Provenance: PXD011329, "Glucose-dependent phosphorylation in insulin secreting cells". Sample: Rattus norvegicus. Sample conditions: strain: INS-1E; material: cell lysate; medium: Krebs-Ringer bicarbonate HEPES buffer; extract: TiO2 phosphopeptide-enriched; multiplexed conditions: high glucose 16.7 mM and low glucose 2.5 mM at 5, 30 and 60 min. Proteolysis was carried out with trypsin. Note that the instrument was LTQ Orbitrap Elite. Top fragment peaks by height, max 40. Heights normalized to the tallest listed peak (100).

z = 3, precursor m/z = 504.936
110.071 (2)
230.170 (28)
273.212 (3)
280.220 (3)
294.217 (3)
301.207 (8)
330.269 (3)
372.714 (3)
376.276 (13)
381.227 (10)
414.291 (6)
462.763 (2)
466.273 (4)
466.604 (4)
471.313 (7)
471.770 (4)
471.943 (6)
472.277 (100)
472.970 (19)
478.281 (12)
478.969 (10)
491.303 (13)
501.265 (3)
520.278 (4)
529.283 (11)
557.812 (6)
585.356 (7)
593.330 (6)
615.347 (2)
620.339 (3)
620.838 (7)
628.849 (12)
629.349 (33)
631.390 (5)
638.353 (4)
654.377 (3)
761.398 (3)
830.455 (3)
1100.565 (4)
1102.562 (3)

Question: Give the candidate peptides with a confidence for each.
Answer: [+229.1629]-ALGNS[+79.9663]NRDK[+229.1629]
Estimated probability: 99%

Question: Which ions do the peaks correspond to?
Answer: {"cleaved tag": 230.170, "a1": 273.212, "b1": 301.207, "y4-NH3 2+": 372.714, "y1": 376.276, "y4 2+": 381.227, "b2": 414.291, "b7-H3PO4 2+": 462.763, "b3": 471.313, "p-H3PO4 3+": 472.277, "y2": 491.303, "y7-H3PO4 2+": 501.265, "b8-H3PO4 2+": 520.278, "y8-H3PO4 2+": 557.812, "b4": 585.356, "b5-H3PO4": 654.377}

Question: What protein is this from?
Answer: Serine/threonine-protein kinase MRCK beta (Cdc42bpb, Q7TT49), residues 477 to 485.

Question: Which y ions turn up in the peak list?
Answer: y1, y2 and y4.

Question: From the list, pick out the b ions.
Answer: b1, b2, b3 and b4.

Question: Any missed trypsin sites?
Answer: 1 missed: after R7.